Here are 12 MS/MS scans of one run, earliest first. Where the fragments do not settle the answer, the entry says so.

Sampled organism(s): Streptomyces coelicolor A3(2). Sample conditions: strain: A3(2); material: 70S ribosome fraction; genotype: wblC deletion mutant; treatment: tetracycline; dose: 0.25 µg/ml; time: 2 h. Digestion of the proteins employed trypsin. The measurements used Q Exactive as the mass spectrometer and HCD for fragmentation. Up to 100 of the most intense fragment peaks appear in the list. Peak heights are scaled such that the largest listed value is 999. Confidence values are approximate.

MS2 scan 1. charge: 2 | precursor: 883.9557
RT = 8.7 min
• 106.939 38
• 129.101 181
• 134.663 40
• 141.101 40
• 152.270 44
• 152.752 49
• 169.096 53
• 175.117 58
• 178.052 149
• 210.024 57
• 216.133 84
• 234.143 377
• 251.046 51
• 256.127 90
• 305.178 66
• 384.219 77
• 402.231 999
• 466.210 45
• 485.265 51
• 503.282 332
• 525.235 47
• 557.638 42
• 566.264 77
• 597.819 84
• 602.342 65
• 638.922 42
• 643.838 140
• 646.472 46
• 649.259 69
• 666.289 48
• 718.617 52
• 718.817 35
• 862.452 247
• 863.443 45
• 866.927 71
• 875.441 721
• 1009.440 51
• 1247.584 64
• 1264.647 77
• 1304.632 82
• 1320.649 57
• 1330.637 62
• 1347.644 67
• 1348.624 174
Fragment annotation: y(2)+ 234.143; y(3)+ 305.178; y(4)+ 402.231; y(5)+ 503.282; y(6)+ 602.342; b(3)+ 466.210; b(5)+ 666.289; b(11)+ 1264.647; y(1)-H2O+ 129.101; y(2)-H2O+ 216.133; y(4)-H2O+ 384.219; y(5)-H2O+ 485.265; b(5)-NH3+ 649.259; b(9)-NH3++ 525.235; b(11)-NH3+ 1247.584; b(12)-H2O+ 1347.644; b(12)-NH3+ 1348.624; precursor-NH3++ 875.441; internal-PA-CO 141.101; internal-PA 169.096; internal-PAS 256.127
Match: [Carbamyl]-RHEAEGKNTVVTPASK [very weak]
Neutral mass: 1765.897 Da

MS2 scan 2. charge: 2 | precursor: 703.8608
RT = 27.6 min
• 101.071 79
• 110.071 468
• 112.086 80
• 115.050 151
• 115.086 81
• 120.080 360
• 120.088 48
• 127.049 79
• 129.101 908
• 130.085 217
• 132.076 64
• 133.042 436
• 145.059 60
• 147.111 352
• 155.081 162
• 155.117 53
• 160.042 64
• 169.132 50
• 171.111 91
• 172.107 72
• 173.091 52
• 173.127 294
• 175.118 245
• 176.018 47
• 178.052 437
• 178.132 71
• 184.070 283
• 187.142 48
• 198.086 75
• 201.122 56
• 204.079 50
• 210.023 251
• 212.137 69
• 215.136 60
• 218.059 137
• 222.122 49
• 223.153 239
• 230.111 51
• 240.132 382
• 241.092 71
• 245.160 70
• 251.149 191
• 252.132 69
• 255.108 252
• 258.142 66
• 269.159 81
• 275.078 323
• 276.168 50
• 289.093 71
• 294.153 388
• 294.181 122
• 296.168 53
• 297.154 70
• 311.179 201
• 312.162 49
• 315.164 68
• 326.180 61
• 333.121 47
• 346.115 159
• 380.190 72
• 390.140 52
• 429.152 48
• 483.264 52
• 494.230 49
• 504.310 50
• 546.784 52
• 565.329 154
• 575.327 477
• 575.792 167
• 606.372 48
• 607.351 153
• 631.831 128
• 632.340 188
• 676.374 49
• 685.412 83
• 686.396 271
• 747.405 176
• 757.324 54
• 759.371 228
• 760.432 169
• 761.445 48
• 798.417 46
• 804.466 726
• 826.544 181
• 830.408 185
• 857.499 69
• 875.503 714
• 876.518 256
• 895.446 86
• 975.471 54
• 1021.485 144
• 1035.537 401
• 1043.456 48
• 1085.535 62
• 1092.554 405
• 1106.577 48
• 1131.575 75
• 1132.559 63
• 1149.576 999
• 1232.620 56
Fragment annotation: y(1)+ 147.111; y(2)+ 294.181; y(5)+ 606.372; y(7)+ 804.466; y(8)+ 875.503; y(9)+ 1035.537; y(10)+ 1092.554; y(10)++ 546.784; y(11)+ 1149.576; y(12)++ 631.831; b(2)+ 145.059; b(3)+ 258.142; b(4)+ 315.164; y(1)-H2O+ 129.101; y(1)-NH3+ 130.085; y(2)-H2O+ 276.168; y(6)-NH3+ 686.396; y(8)-H2O+ 857.499; y(11)-H2O+ 1131.575; y(11)-NH3+ 1132.559; b(2)-H2O+ 127.049; b(3)-H2O+ 240.132; b(4)-H2O+ 297.154; internal-GGC[Carbamidomethyl] 275.078; internal-GC[Carbamidomethyl]A 289.093; internal-PGR 311.179; internal-C[Carbamidomethyl]AT 333.121; internal-GGC[Carbamidomethyl]A 346.115; internal-GC[Carbamidomethyl]AT 390.140; imm(R-NH3) 112.086; imm(F) 120.080; imm(C(cam)) 133.042
Match: GSIGGC[Carbamidomethyl]ATPGRVFK [very strong]
Chemical formula: C60H99N19O18S
Share of listed intensity explained: 48%
Protein: Large ribosomal subunit protein uL3 (rplC, Q9L0E0)
Taxon: Streptomyces coelicolor
Neutral mass: 1405.707 Da

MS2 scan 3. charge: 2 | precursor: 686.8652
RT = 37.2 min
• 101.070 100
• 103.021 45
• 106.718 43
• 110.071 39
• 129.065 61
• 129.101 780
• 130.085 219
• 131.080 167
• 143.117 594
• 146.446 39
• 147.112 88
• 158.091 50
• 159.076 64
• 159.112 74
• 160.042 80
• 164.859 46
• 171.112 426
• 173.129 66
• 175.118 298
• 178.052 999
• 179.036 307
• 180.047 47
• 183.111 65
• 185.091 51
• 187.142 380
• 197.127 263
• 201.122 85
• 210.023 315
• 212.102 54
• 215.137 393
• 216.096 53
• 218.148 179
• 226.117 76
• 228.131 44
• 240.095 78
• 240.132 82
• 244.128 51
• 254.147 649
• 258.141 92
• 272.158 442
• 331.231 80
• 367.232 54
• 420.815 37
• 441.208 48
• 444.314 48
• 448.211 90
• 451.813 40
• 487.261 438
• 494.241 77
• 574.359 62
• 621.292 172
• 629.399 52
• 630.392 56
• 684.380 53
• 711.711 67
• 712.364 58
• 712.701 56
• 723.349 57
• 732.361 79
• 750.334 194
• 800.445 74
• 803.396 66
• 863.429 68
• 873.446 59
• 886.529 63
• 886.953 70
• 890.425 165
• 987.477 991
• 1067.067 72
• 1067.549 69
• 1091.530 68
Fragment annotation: y(1)+ 175.118; y(4)+ 448.211; y(7)+ 732.361; y(8)+ 803.396; y(9)+ 890.425; y(10)+ 987.477; y(10)++ 494.241; b(2)+ 171.112; b(3)+ 272.158; y(1)-NH3+ 158.091; b(3)-H2O+ 254.147; b(4)-H2O+ 367.232; a(2)+ 143.117; internal-SAG 216.096; internal-VTG-H2O 240.132; internal-VTG 258.141; internal-PSAGQ 441.208; imm(Q) 101.070
Match: AVTLPSAGQVTGDR via the M+1 peak [very strong]
Chemical formula: C57H98N18O21
Share of listed intensity explained: 38%
Protein: Substrate binding protein (SCO6451, Q9ZBG2)
Taxon: Streptomyces coelicolor
Neutral mass: 1371.716 Da (M+1 peak)

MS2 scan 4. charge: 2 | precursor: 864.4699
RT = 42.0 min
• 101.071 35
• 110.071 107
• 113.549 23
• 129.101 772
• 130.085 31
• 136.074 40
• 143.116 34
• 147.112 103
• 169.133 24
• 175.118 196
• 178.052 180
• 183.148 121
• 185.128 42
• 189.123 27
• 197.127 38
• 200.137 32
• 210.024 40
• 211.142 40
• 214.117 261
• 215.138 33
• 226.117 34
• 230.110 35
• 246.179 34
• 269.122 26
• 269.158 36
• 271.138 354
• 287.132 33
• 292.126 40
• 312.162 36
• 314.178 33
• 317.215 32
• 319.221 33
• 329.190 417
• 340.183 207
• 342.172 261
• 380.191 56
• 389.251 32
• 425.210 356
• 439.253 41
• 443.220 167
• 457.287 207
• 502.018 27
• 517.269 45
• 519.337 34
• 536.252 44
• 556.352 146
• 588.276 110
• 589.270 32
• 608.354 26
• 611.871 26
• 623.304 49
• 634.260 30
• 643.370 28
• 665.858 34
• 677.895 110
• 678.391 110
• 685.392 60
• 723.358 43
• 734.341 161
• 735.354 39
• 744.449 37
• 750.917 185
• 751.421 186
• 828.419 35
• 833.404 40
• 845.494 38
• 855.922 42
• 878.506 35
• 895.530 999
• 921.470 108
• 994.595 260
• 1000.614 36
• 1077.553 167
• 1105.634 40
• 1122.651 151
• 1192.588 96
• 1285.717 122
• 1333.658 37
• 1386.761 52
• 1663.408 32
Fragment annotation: y(1)+ 175.118; y(3)+ 329.190; y(4)+ 457.287; y(5)+ 556.352; y(6)+ 685.392; y(8)+ 895.530; y(9)+ 994.595; y(10)+ 1122.651; y(11)+ 1285.717; y(12)+ 1386.761; b(2)+ 214.117; b(3)+ 271.138; b(4)+ 342.172; b(5)+ 443.220; b(7)+ 734.341; b(8)+ 833.404; y(3)-NH3+ 312.162; y(8)-NH3+ 878.506; y(10)-NH3+ 1105.634; b(5)-H2O+ 425.210; b(6)-H2O+ 588.276; a(1)+ 129.101; a(4)+ 314.178; internal-VP-CO 169.133; internal-PI-CO 183.148; internal-VP 197.127; internal-PI 211.142; internal-GAT 230.110; internal-GGAT 287.132; internal-YQ 292.126; internal-PIE 340.183; internal-VPIE 439.253; imm(Q) 101.071; imm(Y) 136.074
Match: [Carbamidomethyl]-VGGATYQVPIEVKPGR [moderate]
Neutral mass: 1726.925 Da

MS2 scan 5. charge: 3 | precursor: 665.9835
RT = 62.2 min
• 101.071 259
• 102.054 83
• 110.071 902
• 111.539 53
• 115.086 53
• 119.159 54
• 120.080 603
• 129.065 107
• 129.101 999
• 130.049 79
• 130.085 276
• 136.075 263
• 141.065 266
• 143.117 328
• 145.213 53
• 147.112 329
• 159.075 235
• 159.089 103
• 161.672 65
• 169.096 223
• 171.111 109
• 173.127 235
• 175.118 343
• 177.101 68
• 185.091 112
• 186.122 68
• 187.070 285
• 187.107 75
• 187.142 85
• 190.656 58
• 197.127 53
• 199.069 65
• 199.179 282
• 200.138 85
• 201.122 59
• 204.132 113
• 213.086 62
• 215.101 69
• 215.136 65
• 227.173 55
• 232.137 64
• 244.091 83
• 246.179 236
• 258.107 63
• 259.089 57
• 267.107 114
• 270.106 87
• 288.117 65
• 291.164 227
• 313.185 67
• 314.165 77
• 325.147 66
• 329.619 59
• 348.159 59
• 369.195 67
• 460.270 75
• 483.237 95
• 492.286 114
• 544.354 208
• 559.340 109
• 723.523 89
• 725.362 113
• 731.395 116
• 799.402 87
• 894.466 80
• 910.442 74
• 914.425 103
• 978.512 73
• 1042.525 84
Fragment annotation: y(1)+ 147.112; y(2)+ 204.132; y(3)+ 291.164; y(7)++ 369.195; y(9)+ 978.512; b(2)+ 187.070; b(3)+ 288.117; y(1)-H2O+ 129.101; y(1)-NH3+ 130.085; y(2)-H2O+ 186.122; y(2)-NH3+ 187.107; b(3)-H2O+ 270.106; a(2)+ 159.075; internal-ADA 258.107; imm(Q) 101.071; imm(E) 102.054; imm(H) 110.071; imm(F) 120.080; imm(Y) 136.075
Match: ADTTADAYAHIQEAFVSGK via the M+1 peak [strong]
Chemical formula: C87H131N23O31
Share of listed intensity explained: 48%
Protein: Maltose-binding protein (malE, Q7AKP1)
Taxon: Streptomyces coelicolor
Neutral mass: 1994.929 Da (M+1 peak)

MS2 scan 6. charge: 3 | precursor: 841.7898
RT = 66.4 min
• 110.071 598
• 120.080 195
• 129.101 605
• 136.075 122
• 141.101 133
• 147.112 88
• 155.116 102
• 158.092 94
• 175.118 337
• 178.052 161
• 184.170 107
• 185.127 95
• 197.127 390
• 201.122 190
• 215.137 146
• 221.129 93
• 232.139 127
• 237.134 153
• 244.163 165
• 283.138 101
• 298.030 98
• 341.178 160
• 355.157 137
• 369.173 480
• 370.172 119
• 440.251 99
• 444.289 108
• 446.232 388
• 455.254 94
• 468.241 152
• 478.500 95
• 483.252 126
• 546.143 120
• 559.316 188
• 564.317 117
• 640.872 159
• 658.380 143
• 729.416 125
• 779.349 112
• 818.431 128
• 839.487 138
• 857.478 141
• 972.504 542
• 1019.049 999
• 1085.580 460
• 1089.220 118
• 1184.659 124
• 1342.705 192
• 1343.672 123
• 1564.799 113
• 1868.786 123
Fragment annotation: y(1)+ 175.118; y(4)+ 446.232; y(5)+ 559.316; y(6)+ 658.380; y(7)+ 729.416; y(14)+ 1342.705; y(22)++ 1019.049; y(1)-NH3+ 158.092; b(4)-H2O+ 369.173; b(5)-H2O+ 468.241; internal-PAGG 283.138; internal-PAGGS 370.172; internal-PAGGSL 483.252
Match: GDLTVPAGGSLVLGGKDNAAAVLPSSR via the M+1 peak [strong]
Chemical formula: C108H184N32O37
Share of listed intensity explained: 34%
Protein: Lipoprotein (SCO4231, Q9L0R0)
Taxon: Streptomyces coelicolor
Neutral mass: 2522.348 Da (M+1 peak)

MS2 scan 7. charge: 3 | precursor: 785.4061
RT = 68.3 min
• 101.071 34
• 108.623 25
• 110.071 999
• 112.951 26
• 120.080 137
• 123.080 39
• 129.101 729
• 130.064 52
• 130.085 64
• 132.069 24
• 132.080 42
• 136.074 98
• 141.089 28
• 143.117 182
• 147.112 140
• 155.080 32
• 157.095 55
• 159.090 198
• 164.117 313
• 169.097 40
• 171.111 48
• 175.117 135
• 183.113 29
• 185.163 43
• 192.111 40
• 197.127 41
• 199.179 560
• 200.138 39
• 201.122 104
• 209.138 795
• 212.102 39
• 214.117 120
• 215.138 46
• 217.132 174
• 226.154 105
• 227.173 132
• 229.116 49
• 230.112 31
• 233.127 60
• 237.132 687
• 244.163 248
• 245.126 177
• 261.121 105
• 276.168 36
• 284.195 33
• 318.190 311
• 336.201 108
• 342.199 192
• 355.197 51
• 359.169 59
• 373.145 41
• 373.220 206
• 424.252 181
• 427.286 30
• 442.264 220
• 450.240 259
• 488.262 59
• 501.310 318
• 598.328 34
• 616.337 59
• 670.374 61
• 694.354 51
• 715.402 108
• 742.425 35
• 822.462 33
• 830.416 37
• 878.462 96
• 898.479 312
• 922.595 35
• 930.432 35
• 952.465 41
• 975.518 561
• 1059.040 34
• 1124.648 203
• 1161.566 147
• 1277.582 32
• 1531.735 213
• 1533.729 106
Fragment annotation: y(1)+ 175.117; y(4)+ 501.310; y(5)+ 616.337; y(6)+ 715.402; y(7)+ 878.462; y(8)+ 975.518; y(8)++ 488.262; y(10)+ 1161.566; y(13)+ 1531.735; y(14)++ 830.416; y(16)++ 952.465; y(18)++ 1059.040; b(2)+ 237.132; b(3)+ 336.201; b(4)+ 450.240; b(6)+ 694.354; b(7)+ 822.462; y(5)-H2O+ 598.328; b(3)-H2O+ 318.190; a(2)+ 209.138; internal-NP 212.102; internal-VN 214.117; internal-PF-CO 217.132; internal-KP 226.154; internal-PY-CO 233.127; internal-PF 245.126; internal-PY 261.121; internal-FK 276.168; internal-NPF 359.169; internal-WGE 373.145; internal-PFK 373.220; imm(Q) 101.071; imm(H) 110.071; imm(F) 120.080; imm(Y) 136.074; imm(W) 159.090
Match: HVVNPFKPSWGEPYVDQVVR via the M+1 peak [very strong]
Chemical formula: C110H161N29O29
Share of listed intensity explained: 59%
Protein: Phosphoglycerate mutase (SCO4470, Q9F2R9)
Taxon: Streptomyces coelicolor
Neutral mass: 2353.196 Da (M+1 peak)

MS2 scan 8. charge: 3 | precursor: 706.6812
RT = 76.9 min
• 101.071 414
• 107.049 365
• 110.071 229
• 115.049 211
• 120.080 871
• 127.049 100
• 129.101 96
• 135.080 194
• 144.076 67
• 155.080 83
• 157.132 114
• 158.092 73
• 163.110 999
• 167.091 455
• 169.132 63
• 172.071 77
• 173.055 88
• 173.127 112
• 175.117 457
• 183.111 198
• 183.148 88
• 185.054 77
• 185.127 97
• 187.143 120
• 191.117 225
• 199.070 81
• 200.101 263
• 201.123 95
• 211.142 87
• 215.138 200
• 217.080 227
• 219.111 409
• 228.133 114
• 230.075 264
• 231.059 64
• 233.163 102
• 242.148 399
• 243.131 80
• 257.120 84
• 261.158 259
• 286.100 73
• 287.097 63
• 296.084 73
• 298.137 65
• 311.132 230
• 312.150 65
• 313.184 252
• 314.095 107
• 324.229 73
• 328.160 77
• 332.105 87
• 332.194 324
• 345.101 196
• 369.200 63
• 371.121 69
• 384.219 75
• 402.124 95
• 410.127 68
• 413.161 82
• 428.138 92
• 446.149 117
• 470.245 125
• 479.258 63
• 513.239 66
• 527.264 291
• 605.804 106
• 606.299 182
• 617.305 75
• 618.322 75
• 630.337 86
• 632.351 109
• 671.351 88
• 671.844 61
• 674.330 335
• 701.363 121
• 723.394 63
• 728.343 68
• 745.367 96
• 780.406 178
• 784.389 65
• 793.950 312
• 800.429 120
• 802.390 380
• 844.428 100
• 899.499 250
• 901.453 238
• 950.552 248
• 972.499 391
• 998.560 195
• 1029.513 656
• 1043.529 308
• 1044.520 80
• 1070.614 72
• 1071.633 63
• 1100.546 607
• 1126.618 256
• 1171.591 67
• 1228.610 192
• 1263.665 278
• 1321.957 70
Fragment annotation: y(1)+ 175.117; y(2)+ 369.200; y(3)+ 470.245; y(4)+ 527.264; y(5)+ 674.330; y(6)+ 802.390; y(7)+ 901.453; y(8)+ 972.499; y(9)+ 1029.513; y(10)+ 1100.546; y(11)+ 1228.610; y(12)++ 671.351; y(14)++ 780.406; b(2)+ 115.049; b(3)+ 230.075; b(4)+ 345.101; b(5)+ 446.149; y(1)-NH3+ 158.092; y(6)-H2O+ 784.389; y(11)-H2O++ 605.804; y(11)-NH3++ 606.299; b(5)-H2O+ 428.138; internal-AGA 200.101; internal-GAV 228.133; internal-QAG 257.120; internal-ALQ 313.184; internal-DDT-H2O 314.095; internal-QAGA 328.160; internal-DDT 332.105; internal-LFA 332.194; internal-ALQA 384.219; imm(Q) 101.071; imm(H) 110.071; imm(F) 120.080
Match: GGDDTLFALQAGAVQFGTH[Carbamidomethyl]R [strong]
Chemical formula: C92H140N28O30
Share of listed intensity explained: 45%
Protein: Large ribosomal subunit protein bL27 (rpmA, Q9L1I1)
Taxon: Streptomyces coelicolor
Neutral mass: 2117.022 Da

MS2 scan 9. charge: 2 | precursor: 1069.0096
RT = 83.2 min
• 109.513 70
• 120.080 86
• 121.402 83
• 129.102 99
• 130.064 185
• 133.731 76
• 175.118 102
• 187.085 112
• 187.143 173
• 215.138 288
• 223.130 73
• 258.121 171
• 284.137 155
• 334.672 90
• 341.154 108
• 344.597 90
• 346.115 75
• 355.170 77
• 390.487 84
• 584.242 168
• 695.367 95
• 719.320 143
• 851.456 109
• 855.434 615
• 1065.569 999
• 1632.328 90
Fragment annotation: y(1)+ 175.118; y(7)+ 855.434; y(9)+ 1065.569; b(2)+ 258.121; b(3)-H2O+ 341.154; internal-PWAND 584.242
Match: AWTEPWANDPLPGTYYVR via the M+1 peak [weak]
Neutral mass: 2136.005 Da (M+1 peak)

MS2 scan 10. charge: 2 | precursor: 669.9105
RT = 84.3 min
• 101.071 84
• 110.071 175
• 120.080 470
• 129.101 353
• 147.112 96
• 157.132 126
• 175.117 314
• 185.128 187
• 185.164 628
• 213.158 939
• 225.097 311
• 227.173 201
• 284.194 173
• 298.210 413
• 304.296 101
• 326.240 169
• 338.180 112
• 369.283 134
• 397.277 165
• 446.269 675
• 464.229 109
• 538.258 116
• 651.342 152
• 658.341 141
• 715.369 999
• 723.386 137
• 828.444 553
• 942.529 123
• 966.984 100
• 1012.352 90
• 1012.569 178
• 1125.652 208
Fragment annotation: y(1)+ 175.117; y(4)+ 446.269; y(6)+ 658.341; y(7)+ 715.369; y(8)+ 828.444; y(10)+ 1012.569; y(11)+ 1125.652; b(2)+ 213.158; b(3)+ 326.240; b(4)+ 397.277; a(2)+ 185.164; a(4)+ 369.283; internal-LA-CO 157.132; internal-LA 185.128; internal-LI 227.173; internal-VLA 284.194; internal-LAL 298.210
Match: IVLALIGPDGTLR via the M+1 peak [very strong]
Chemical formula: C61H108N16O17
Share of listed intensity explained: 71%
Protein: Uncharacterized protein (SCO6019, O69849)
Taxon: Streptomyces coelicolor
Neutral mass: 1337.806 Da (M+1 peak)

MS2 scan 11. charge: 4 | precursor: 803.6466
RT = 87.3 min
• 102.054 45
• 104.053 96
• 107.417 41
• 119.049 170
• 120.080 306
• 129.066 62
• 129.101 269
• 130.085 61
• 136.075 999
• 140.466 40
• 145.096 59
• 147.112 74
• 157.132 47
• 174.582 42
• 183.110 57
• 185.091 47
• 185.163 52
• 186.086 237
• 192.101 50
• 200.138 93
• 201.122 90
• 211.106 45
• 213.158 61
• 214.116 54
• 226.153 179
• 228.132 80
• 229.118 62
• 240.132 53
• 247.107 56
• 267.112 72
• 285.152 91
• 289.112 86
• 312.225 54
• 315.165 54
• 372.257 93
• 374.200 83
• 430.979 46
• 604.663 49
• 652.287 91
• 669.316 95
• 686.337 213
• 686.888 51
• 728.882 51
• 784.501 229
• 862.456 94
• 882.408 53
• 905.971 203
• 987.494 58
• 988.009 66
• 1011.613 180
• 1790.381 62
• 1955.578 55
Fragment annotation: y(1)+ 147.112; y(3)+ 372.257; y(7)+ 784.501; y(9)+ 1011.613; y(12)++ 686.888; y(15)++ 862.456; y(16)++ 905.971; y(17)++ 987.494; b(3)+ 289.112; b(7)+ 686.337; y(1)-H2O+ 129.101; y(1)-NH3+ 130.085; b(7)-NH3+ 669.316; internal-AN 186.086; internal-NI-CO 200.138; internal-NV 214.116; internal-PK 226.153; internal-NI 228.132; internal-ANV 285.152; internal-SNI 315.165; imm(M) 104.053; imm(F) 120.080; imm(Y) 136.075
Match: SSNIANVYTTDAYSGMYDFVNIGLKNPKK via the M+1 peak [strong]
Chemical formula: C143H220N36O46S
Share of listed intensity explained: 69%
Protein: Oligopeptide-binding lipoprotein (SCO5477, O86572)
Taxon: Streptomyces coelicolor
Neutral mass: 3210.557 Da (M+1 peak)

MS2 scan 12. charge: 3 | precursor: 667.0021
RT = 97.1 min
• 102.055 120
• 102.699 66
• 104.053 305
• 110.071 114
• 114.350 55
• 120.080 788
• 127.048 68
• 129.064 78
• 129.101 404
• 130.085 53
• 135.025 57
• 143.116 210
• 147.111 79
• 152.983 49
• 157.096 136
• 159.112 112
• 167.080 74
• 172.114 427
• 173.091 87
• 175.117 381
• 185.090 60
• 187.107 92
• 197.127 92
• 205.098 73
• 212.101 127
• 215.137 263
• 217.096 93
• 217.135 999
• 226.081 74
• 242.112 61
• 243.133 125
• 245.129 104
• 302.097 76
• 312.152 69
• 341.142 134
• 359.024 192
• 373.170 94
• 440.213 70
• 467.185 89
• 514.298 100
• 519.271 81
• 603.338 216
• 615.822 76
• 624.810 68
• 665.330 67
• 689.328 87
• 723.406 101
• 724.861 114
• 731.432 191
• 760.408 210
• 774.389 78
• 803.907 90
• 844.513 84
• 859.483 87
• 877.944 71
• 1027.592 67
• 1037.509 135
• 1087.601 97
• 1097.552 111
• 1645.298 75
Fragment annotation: y(1)+ 175.117; y(5)+ 603.338; y(6)+ 731.432; y(7)+ 844.513; y(9)+ 1087.601; y(12)++ 724.861; y(14)++ 803.907; b(2)+ 245.129; y(4)-NH3++ 243.133; y(11)-H2O++ 665.330; b(12)-H2O++ 689.328; a(2)+ 217.135; imm(E) 102.055; imm(M) 104.053; imm(F) 120.080
Match: MLFSATMENEIKTLVDR via the M+1 peak [very strong]
Chemical formula: C86H144N22O28S2
Share of listed intensity explained: 43%
Protein: ATP-dependent RNA helicase (SCO4096, Q9RKJ0)
Taxon: Streptomyces coelicolor
Neutral mass: 1997.984 Da (M+1 peak)